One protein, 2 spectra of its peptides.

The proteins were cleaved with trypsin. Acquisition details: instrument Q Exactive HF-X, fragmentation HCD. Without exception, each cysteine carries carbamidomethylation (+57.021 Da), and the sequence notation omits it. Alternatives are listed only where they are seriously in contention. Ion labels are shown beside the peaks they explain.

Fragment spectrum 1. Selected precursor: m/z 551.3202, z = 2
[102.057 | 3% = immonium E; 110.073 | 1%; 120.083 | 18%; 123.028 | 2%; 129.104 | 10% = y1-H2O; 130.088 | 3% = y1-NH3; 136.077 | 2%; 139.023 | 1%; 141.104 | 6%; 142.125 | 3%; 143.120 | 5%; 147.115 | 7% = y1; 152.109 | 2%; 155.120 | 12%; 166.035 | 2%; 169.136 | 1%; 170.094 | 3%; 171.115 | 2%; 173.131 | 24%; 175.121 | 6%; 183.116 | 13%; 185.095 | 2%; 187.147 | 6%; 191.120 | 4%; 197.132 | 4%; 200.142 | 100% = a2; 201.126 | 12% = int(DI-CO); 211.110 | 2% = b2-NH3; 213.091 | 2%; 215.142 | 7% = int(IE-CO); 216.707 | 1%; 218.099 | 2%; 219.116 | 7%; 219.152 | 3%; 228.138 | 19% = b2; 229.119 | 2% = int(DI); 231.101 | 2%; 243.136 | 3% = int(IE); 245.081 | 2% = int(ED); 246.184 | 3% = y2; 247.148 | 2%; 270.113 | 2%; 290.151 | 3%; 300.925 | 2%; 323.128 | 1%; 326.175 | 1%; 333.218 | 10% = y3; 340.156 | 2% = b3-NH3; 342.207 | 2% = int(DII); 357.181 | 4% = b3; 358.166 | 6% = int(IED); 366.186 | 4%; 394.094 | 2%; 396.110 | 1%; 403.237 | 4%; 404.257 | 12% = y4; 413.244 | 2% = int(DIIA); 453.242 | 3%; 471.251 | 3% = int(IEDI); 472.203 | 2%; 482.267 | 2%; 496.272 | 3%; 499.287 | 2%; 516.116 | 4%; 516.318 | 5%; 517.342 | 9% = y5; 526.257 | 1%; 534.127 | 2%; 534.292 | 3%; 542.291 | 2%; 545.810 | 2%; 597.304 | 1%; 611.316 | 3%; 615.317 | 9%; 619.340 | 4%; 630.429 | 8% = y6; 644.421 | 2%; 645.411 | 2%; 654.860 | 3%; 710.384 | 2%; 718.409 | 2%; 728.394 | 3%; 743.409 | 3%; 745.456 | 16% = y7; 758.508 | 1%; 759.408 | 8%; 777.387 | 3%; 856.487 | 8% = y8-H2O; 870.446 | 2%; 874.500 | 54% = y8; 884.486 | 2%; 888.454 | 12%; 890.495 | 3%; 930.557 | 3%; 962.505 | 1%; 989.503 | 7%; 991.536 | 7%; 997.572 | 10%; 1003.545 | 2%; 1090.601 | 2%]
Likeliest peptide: NIEDIIASVK (prob. 99%)

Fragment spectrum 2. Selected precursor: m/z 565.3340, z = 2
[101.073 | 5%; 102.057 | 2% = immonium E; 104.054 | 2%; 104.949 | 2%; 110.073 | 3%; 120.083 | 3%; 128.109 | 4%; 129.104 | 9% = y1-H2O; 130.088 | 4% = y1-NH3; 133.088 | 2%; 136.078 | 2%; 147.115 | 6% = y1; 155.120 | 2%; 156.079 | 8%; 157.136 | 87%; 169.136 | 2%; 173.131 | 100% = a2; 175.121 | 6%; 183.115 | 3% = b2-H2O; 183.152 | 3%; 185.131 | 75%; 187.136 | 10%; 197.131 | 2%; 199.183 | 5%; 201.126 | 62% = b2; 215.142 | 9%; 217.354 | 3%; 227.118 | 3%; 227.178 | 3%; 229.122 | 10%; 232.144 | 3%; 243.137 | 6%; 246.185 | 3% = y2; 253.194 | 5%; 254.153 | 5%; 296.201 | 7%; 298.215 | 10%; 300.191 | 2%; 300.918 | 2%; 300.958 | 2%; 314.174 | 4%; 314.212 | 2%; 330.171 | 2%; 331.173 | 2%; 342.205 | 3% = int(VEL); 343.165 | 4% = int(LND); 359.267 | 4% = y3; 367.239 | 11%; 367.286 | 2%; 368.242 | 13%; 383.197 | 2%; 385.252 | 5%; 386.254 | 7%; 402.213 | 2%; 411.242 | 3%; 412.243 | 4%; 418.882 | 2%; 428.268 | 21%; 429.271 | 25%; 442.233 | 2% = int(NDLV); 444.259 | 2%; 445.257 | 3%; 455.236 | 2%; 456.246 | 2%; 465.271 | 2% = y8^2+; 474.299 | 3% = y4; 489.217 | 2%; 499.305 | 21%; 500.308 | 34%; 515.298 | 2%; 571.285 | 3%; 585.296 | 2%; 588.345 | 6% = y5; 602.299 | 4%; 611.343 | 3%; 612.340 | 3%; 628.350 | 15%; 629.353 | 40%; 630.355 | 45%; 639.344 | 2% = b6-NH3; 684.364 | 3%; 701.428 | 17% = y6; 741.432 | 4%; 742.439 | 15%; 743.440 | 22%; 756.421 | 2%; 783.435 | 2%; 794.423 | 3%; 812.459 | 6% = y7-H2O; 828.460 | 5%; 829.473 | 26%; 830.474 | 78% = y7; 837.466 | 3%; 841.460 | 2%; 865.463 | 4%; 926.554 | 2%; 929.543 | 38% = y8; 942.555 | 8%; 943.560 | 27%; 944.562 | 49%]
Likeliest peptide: TVVELNDLVK (prob. 99%)

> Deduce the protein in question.
Large ribosomal subunit protein bL12 (rplL, A0A1D2L462, Brochothrix thermosphacta).

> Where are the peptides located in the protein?
NIEDIIASVK (4-13), TVVELNDLVK (16-25).

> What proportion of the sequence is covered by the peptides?
Coverage = 20/120 residues = 17%.